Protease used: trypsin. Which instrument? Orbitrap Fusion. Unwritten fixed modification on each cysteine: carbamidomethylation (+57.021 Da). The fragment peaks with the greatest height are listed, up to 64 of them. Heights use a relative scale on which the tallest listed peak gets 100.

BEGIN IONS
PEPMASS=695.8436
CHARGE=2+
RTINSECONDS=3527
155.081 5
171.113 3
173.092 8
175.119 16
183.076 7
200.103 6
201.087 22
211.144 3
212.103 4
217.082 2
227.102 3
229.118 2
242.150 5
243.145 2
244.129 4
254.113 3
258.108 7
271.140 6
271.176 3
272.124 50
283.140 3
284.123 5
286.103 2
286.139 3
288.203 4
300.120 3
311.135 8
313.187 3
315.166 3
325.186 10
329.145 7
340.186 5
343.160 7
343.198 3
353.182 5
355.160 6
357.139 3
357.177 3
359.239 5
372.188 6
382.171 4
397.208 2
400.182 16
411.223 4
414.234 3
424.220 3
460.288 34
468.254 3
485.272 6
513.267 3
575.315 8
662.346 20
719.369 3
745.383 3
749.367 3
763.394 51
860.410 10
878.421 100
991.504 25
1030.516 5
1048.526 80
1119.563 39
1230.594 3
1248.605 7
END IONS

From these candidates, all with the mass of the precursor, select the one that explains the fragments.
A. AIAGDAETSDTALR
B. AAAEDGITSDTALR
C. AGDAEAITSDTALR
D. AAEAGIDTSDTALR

D
A count of matched b and y ions gives 8 for A, 10 for B, 7 for C and 16 for D.

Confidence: almost certain
Matched peaks: 175.119 = y1, 288.203 = y2, 359.239 = y3, 460.288 = y4, 575.315 = y5, 662.346 = y6, 763.394 = y7, 878.421 = y8, 991.504 = y9, 1048.526 = y10, 1119.563 = y11, 1248.605 = y12, 272.124 = b3, 343.160 = b4, 400.182 = b5, 513.267 = b6, 271.176 = y2-NH3, 745.383 = y7-H2O, 860.410 = y8-H2O, 1030.516 = y10-H2O, 1230.594 = y12-H2O, 254.113 = b3-H2O, 382.171 = b5-H2O, 244.129 = a3, 315.166 = a4, 372.188 = a5, 485.272 = a6, 155.081 = internal-TA-H2O, 171.113 = internal-GI, 173.092 = internal-TA, 183.076 = internal-AE-H2O, 201.087 = internal-AE, 217.082 = internal-DT, 229.118 = internal-ID, 242.150 = internal-AGI, 258.108 = internal-EAG, 286.139 = internal-GID, 329.145 = internal-AEAG, 357.177 = internal-AGID